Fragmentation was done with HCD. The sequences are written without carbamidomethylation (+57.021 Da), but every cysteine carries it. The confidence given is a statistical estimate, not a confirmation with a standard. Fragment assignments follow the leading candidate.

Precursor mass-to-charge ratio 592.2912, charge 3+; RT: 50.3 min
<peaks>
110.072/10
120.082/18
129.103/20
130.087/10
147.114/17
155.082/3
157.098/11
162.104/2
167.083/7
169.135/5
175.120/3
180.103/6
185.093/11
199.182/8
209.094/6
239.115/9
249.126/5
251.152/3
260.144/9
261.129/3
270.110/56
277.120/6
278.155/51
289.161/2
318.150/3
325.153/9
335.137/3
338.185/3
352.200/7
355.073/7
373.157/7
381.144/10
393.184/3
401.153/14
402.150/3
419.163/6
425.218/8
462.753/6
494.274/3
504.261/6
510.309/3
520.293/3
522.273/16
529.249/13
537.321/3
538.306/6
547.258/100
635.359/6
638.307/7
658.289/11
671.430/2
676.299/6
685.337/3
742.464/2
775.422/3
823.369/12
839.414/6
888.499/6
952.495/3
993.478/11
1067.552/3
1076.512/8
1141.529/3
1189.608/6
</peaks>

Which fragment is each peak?
y1: 147.114
y2: 278.155
y3: 393.184
y5: 547.258
y6: 676.299
y7: 823.369
y9: 993.478
b2: 185.093
b5: 522.273
b6: 635.359
b8: 839.414
b9: 952.495
y1-18: 129.103
y1-17: 130.087
y2-18: 260.144
y2-17: 261.129
y5-18: 529.249
y6-18: 658.289
y10-64: 1076.512
b2-18: 167.083
b5-18: 504.261
b9-64: 888.499
a2: 157.098
a5: 494.274
int PG: 155.082
int TH: 239.115
int FE-28: 249.126
int HL: 251.152
int PGD: 270.110
int FE: 277.120
int LM(+15.99)G: 318.150
int VTH: 338.185
int THL: 352.200
int PGDM: 401.153
int SVTH: 425.218
Imm-H: 110.072
Imm-F: 120.082

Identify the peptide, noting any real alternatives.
{"PSVTHLM(+15.99)GLFEPGDMK": "high, 99%"}

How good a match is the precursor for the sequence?
The error is +4.9 ppm, given a calculated m/z of 592.2883.

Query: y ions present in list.
y1, y2, y3, y5, y6, y7 and y9.

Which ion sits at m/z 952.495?
That's b9 at m/z 952.495, in other words the first 9 residues (PSVTHLMGL), charge 1+.